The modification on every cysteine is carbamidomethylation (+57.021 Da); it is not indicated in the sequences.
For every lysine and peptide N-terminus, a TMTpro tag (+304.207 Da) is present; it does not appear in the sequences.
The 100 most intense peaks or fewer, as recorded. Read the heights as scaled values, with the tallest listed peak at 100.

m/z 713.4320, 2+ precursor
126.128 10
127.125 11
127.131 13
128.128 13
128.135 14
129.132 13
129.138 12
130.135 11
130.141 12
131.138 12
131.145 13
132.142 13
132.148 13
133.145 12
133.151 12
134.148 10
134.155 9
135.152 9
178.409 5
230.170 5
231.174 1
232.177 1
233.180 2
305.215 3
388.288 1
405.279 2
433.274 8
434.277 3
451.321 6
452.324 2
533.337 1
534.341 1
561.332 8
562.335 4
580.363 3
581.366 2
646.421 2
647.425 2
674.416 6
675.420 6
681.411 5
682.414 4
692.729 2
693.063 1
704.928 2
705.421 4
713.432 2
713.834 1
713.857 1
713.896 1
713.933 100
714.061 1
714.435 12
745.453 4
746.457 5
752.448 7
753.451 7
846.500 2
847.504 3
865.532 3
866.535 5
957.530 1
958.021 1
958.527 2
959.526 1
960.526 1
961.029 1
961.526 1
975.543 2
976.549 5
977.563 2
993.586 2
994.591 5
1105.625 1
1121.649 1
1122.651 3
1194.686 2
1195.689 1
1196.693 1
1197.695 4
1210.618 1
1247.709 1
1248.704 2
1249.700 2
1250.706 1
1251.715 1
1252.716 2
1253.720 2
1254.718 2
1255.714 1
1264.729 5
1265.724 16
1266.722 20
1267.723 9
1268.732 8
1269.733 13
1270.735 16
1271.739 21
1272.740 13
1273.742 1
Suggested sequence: QQIATEK
P(correct): 99%
Modifications: only the fixed ones; Calculated monoisotopic mass: 1424.8484 Da; Mass error: +0.7 ppm; Matched intensity: 47%; From protein: Protein diaphanous homolog 1 (DIAPH1, O60610); Position in protein: 528-534; Observed mass: 1424.849 Da
Assignments: reporter (128.135) | reporter (129.132) | reporter (127.131) | reporter (132.148) | reporter (131.145) | reporter (132.142) | reporter (128.128) | reporter (131.138) | reporter (133.145) | reporter (133.151) | reporter (130.141) | reporter (129.138) | reporter (130.135) | reporter (127.125) | reporter (134.148) | reporter (126.128) | reporter (134.155) | reporter (135.152) | b(1) (433.274) | b(2) (561.332) | y(4) (752.448) | b(3) (674.416) | y(1) (451.321) | y(3) (681.411) | y(3) M+1 (682.414) | b(4) (745.453) | b(2) M+1 (562.335) | y(2) (580.363) | b(1) M+1 (434.277) | intact tag (305.215) | y(5) (865.532) | y(1) M+1 (452.324) | y(6) (993.586) | a(1) (405.279) | a(3) (646.421) | b(6) (975.543) | y(2) M+1 (581.366) | b(5) (846.500) | precursor^2+ (713.432) | a(3) M+1 (647.425) | a(2) (533.337) | b(6)-18 (957.530) | a(2) M+1 (534.341)

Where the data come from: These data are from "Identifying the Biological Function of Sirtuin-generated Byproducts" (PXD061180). Derived from Homo sapiens. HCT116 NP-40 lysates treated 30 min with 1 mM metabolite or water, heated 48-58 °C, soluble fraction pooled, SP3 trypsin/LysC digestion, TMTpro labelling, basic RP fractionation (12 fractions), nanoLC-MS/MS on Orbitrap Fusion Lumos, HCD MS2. Sample details: strain: HCT116; material: cell lysate; extract: soluble fraction after 48-58 °C heat gradient; multiplexed treatments: water control, O-acetyl-ADP-ribose, ADP-ribose, nicotinamide, NAD, AMP (1 mM each). The peptides result from digestion with trypsin. Fragmentation was carried out by HCD, with Orbitrap Fusion Lumos as the instrument.